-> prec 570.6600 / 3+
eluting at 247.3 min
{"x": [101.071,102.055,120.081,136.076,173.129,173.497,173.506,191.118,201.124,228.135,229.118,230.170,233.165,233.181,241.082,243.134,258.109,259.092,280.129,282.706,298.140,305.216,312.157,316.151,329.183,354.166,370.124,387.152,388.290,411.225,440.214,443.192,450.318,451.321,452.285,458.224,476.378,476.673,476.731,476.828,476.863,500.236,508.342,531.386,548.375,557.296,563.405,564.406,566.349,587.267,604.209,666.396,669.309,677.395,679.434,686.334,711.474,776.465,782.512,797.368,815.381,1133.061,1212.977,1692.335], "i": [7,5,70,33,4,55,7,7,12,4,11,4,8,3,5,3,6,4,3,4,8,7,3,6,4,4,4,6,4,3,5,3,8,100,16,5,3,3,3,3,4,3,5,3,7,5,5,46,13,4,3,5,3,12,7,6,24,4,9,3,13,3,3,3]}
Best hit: VESLQEEIAFLK[TMTpro] (confident)
Mods: a TMTpro tag on K12
Precursor error: +0.6 ppm
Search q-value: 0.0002
Source protein: Vimentin (Vim, P20152)
Protein's organism: Mus musculus
Measured neutral mass: 1708.958 Da
Order not fixed by the main ion series: V1-E2, L4-Q5
Fragment ions:
- 451.321: y1
- 564.406: y2
- 282.706: y2++
- 711.474: y3
- 782.512: y4
- 229.118: b2
- 316.151: b3
- 557.296: b5
- 686.334: b6
- 815.381: b7
- 298.140: b3-H2O
- 411.225: b4-H2O
- 669.309: b6-NH3
- 797.368: b7-H2O
- 201.124: a2
- 241.082: internal EE-H2O
- 243.134: internal EI
- 258.109: internal QE
- 259.092: internal EE
- 329.183: internal SLQ
- 387.152: internal QEE
- 458.224: internal ESLQ
- 500.236: internal LQEE
- 101.071: imm Q
- 102.055: imm E
- 120.081: imm F
- 305.216: tag ion

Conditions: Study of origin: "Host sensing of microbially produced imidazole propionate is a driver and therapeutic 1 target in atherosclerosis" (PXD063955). Sample origin: Mus musculus. The digestion used trypsin. Instrument: Orbitrap Fusion, HCD.